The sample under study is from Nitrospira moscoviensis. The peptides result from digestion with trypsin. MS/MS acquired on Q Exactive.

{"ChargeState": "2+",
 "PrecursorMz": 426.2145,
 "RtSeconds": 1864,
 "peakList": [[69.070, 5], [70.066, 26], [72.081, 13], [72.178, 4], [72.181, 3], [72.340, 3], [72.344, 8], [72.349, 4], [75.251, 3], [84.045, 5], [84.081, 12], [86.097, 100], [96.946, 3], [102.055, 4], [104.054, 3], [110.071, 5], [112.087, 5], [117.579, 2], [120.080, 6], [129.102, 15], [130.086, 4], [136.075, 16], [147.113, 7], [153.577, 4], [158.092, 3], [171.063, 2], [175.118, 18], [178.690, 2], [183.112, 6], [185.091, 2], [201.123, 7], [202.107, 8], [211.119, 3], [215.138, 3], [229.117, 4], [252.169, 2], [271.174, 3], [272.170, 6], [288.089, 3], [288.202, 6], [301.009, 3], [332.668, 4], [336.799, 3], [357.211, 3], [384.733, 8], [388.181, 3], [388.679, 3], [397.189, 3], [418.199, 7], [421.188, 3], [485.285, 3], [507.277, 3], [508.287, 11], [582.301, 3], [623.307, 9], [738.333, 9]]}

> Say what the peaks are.
86.097: immonium L/I; 112.087: immonium R-NH3; 136.075: immonium Y; 158.092: y1-NH3; 175.118: y1; 201.123: a2; 229.117: b2; 271.174: y2-NH3; 288.202: y2; 508.287: y4; 623.307: y5; 738.333: y6

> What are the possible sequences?
IDDGYLR
Certainty: very strong

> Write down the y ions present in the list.
y1, y2, y4, y5 and y6.

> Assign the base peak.
The ion observed at m/z 86.097 is immonium L/I. It represents the immonium ion of leucine or isoleucine.

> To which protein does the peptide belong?
Transcription-repair-coupling factor (mfd, A0A0K2GJ73), residues 297 to 303.